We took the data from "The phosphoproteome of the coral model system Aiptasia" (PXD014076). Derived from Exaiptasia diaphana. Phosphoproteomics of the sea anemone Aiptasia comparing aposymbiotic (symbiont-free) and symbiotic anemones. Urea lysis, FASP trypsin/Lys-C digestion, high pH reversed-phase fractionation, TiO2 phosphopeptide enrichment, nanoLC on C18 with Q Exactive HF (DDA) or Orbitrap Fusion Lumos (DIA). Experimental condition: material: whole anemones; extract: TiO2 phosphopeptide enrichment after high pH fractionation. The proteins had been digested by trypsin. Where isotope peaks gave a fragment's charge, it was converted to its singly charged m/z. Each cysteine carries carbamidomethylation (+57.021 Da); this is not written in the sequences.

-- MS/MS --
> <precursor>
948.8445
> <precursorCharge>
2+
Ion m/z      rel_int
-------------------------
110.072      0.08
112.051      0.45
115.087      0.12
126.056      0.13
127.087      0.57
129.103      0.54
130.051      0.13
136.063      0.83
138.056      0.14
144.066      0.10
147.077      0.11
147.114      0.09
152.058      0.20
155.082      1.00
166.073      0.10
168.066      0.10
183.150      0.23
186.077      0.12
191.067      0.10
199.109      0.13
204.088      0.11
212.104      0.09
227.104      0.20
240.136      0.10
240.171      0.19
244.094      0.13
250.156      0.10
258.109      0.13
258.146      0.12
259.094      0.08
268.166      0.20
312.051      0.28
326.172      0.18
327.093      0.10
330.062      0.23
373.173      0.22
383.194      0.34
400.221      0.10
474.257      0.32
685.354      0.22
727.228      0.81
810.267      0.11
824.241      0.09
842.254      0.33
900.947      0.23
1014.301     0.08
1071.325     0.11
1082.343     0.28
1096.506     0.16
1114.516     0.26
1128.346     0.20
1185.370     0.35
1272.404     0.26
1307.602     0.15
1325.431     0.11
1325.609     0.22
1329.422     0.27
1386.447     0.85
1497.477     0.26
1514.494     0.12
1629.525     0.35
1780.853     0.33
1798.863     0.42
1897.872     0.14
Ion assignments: [(191.067, "y2"), (727.228, "y10"), (842.254, "y11"), (1014.301, "y13"), (1071.325, "y14"), (1128.346, "y15"), (1185.370, "y16"), (1272.404, "y17"), (1329.422, "y18"), (1386.447, "y19"), (1514.494, "y20"), (1629.525, "y21"), (155.082, "b2"), (268.166, "b3"), (383.194, "b4"), (824.241, "y11-18"), (1497.477, "y20-17"), (250.156, "b3-18"), (127.087, "a2"), (240.171, "a3"), (244.094, "DQ internal"), (326.172, "PID internal")]
Proposed sequence: GPIDQGGSGGGGDDGGGGGDGGGD plus a sodium ion in place of a proton (+21.982 Da), site not determined 90%
Protein: LITAF domain-containing protein (A0A913WYK1) | Precursor neutral mass: 1895.674 Da